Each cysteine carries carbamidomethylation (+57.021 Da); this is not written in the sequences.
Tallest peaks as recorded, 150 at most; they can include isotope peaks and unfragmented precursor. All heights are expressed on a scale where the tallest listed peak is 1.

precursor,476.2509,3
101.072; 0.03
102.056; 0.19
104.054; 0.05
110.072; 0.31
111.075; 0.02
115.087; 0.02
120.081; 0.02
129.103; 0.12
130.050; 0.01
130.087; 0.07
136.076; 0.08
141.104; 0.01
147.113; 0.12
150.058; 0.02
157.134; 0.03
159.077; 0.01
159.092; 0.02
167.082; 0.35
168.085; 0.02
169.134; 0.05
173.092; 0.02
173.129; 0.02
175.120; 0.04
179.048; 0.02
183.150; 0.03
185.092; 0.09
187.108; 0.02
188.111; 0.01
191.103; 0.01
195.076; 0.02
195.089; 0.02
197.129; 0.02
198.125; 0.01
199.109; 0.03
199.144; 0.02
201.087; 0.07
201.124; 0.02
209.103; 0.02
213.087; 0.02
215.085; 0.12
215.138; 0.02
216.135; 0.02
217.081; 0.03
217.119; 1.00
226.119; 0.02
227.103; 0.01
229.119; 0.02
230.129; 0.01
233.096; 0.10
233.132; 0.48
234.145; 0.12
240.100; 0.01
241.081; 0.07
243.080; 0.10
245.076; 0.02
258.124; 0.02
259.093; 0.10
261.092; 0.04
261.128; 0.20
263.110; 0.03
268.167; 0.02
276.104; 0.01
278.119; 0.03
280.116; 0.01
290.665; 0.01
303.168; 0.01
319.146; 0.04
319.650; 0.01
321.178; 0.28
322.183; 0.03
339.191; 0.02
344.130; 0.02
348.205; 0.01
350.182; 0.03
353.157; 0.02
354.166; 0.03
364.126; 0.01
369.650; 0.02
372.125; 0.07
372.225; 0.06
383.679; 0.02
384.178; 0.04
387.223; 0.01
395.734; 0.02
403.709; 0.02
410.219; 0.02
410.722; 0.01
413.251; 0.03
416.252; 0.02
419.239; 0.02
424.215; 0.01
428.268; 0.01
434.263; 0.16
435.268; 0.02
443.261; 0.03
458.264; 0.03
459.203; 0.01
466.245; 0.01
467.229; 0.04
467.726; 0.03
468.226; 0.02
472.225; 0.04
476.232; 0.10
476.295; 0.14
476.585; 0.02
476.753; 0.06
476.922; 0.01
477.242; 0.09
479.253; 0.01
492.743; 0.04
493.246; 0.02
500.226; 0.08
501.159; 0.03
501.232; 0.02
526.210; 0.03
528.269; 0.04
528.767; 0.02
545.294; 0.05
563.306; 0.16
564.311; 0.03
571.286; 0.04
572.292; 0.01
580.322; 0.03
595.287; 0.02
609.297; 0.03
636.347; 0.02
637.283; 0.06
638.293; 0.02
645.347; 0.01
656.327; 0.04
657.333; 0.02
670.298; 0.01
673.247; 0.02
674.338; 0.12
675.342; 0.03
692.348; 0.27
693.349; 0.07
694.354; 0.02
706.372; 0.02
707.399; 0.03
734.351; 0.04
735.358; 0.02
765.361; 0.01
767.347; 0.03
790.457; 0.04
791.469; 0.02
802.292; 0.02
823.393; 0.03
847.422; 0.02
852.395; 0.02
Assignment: HGSAFHPIHAPQK (99%)
PTMs: none
Formula: C65H95N21O16
Calculated monoisotopic mass: 1425.7266 Da
Precursor error: +3.0 ppm
Matched intensity: 16%
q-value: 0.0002
Source protein: Mucin 1, cell surface associated (C15orf39, A0A8V0ZNN1)
Measured neutral mass: 1425.731 Da
Residues whose order the peaks leave open: S3-A4, P7-I8, P11-Q12
Fragment assignments: 110.07: imm H, 147.11: y1, 129.10: y1-H2O, 500.23: b5, 130.09: y1-NH3, 372.23: y3, 637.28: b6, 492.74: b9++, 319.15: b6++, 528.27: b10++, 790.46: y7, 580.32: y5, 443.26: y4, 101.07: imm Q, 395.73: y7++, 120.08: imm F, 493.25: b9++ iso1, 195.09: b2, 353.16: b4, 847.42: b8, 528.77: b10++ iso1, 501.23: b5 iso1, 111.08: imm H iso1, 424.22: b8++, 645.35: y12++, 319.65: b6++ iso1, 290.67: y5++, 387.22: y7-NH3++

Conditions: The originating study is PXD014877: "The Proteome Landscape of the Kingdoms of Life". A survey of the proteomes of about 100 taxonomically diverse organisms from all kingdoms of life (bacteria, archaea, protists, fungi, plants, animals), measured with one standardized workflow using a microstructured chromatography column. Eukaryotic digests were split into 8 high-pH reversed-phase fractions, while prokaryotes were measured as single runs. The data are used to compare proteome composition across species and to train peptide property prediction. Sample details: organism: Gallus gallus; fraction: high-pH fraction 7. Protein cleavage by trypsin. MS/MS on Q Exactive, fragmentation by HCD.